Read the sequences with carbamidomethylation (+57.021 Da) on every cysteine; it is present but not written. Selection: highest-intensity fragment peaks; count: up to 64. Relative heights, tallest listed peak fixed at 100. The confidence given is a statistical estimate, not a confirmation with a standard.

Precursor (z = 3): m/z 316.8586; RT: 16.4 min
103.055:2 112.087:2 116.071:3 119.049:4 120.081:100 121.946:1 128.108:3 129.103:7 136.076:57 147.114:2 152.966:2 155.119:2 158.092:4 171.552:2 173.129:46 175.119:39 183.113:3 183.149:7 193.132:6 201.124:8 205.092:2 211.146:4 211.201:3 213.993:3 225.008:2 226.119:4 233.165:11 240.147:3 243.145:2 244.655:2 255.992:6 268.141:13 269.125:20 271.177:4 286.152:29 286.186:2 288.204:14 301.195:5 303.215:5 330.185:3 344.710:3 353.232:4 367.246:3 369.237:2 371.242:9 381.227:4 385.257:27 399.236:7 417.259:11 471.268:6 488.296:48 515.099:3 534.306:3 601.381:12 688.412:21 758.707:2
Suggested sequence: FLSLANKR
Estimated probability: 99%
Other candidates: nothing close
Elemental formula: C43H73N13O11 | Theoretical neutral mass: 947.5553 Da | Backbone bonds with an ion: 6 of 7 | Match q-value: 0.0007 | Source protein: U3 small nucleolar RNA-associated protein NOL7 (NOL7, Q9UMY1) | Residues: 211-218 | Residues whose order the peaks leave open: F1-L2
Identified fragments: 120.081 (F immonium); 488.296 (y4); 173.129 (LS-CO internal); 175.119 (y1); 688.412 (y6); 601.381 (y5); 233.165 (a2); 417.259 (y3); 201.124 (LS internal); 471.268 (y4-NH3); 303.215 (y2); 301.195 (y5^2+); 158.092 (y1-NH3); 330.185 (b3-H2O); 344.710 (y6^2+); 183.113 (LS-H2O internal); 112.087 (R-NH3 immonium); 286.186 (y2-NH3); 244.655 (y4^2+); 243.145 (NK internal)

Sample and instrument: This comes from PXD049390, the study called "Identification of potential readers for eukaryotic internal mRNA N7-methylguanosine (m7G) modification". Sample: Homo sapiens. Recorded for this sample: strain: HepG2; material: cell lysate; extract: biotinylated RNA probe streptavidin pull-down; fraction: gel band 10. Cleavage enzyme: trypsin. Recorded on Orbitrap Fusion Lumos.